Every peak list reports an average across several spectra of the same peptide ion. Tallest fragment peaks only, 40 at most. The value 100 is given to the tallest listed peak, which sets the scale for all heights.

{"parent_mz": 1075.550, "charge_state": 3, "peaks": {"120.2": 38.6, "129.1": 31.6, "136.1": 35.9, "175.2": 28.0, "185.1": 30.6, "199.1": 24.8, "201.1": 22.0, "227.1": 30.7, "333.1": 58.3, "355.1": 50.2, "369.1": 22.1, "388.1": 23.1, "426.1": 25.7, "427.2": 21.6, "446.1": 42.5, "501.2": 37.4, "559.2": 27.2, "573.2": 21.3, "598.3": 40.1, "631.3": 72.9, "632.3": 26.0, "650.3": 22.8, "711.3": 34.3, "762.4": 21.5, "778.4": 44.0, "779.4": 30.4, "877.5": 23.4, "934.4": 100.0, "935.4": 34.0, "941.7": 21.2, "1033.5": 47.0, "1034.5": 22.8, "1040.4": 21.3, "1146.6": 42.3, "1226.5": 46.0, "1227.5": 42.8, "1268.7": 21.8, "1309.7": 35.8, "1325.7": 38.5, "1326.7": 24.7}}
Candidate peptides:
#1 GFQLILSGELDGLPEQAFYLVGNIDEASTK 0.90
Modifications: none
Chemical formula: C146H226N34O48
Bond coverage: 10 of 29
Protein: ATP synthase subunit beta, chloroplastic (atpB, P00827)
Position in protein: 457-486
Organism: Zea mays
Order not shown by the fragments: G1-Q3, L6-L13, P14-F18, N23-I24, D25-K30
Interpreted peaks:
  120.2 imm. F
  129.1 y1-H2O
  136.1 imm. Y
  333.1 b3
  388.1 y4-H2O
  446.1 b4
  559.2 b5
  650.3 y6
  877.5 y8
  934.4 y9
  935.4 y9 13C
  941.7 y17++
  1033.5 y10
  1034.5 y10 13C
  1040.4 b19++
  1146.6 y11
  1309.7 y12
  1325.7 b13-H2O

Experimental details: This one is from Zea mays. The method of fragmentation was HCD. Fragments were measured at unit resolution, so match them within 0.5 m/z.